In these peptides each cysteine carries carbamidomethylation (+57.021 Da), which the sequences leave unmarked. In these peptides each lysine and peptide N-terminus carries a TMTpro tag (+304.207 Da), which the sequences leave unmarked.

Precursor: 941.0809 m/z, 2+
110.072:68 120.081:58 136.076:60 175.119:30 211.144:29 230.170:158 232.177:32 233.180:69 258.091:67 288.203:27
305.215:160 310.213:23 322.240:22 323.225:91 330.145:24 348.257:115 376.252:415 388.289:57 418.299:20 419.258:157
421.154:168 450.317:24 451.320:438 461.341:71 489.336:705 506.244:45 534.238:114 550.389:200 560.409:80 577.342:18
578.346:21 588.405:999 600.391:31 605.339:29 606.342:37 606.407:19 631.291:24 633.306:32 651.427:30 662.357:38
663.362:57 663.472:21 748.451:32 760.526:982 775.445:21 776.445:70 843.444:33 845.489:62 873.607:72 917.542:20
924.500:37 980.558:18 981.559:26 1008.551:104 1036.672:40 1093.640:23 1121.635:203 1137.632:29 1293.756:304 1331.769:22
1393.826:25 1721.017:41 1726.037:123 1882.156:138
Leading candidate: AIVPCYIPIVK (confident, 99%)
PTMs: only the fixed ones; Elemental formula: C77[13C]14H151N15[15N]4O20S; Calculated mass: 1880.1455 Da; Matched intensity: 75%; Bonds covered: 9 of 10; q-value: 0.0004; Protein: Oxygen-dependent coproporphyrinogen-III oxidase, mitochondrial (CPOX, A0A9F2Q3X4); Precursor neutral mass: 1880.147 Da
Ion assignments:
110.072:68(?) 120.081:58(?) 136.076:60(imm. Y) 175.119:30(?) 211.144:29(IP internal) 230.170:158(?) 232.177:32(?) 233.180:69(?) 258.091:67(PC internal) 288.203:27(?)
305.215:160(tag ion) 310.213:23(IVP internal) 322.240:22(?) 323.225:91(?) 330.145:24(?) 348.257:115(a1) 376.252:415(b1) 388.289:57(?) 418.299:20(?) 419.258:157(?)
421.154:168(PCY internal) 450.317:24(?) 451.320:438(y1) 461.341:71(a2) 489.336:705(b2) 506.244:45(?) 534.238:114(PCYI internal) 550.389:200(y2) 560.409:80(a3) 577.342:18(?)
578.346:21(?) 588.405:999(b3) 600.391:31(?) 605.339:29(?) 606.342:37(?) 606.407:19(?) 631.291:24(PCYIP internal) 633.306:32(?) 651.427:30(?) 662.357:38(?)
663.362:57(?) 663.472:21(y3) 748.451:32(?) 760.526:982(y4) 775.445:21(?) 776.445:70(?) 843.444:33(?) 845.489:62(b5) 873.607:72(y5) 917.542:20(?)
924.500:37(?) 980.558:18(a6) 981.559:26(?) 1008.551:104(b6) 1036.672:40(y6) 1093.640:23(a7) 1121.635:203(b7) 1137.632:29(?) 1293.756:304(y8) 1331.769:22(b9)
1393.826:25(?) 1721.017:41(?) 1726.037:123(?) 1882.156:138(?)

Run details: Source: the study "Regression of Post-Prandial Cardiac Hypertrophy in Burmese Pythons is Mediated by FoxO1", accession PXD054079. The sample was prepared from Python bivittatus. Experimental condition: material: heart ventricle tissue; mixed: pooled feeding timepoints (TMT multiplex). Digestion was done with trypsin. MS instrument: Q Exactive HF-X. Charge deconvolution was applied to those fragments whose charge was readable.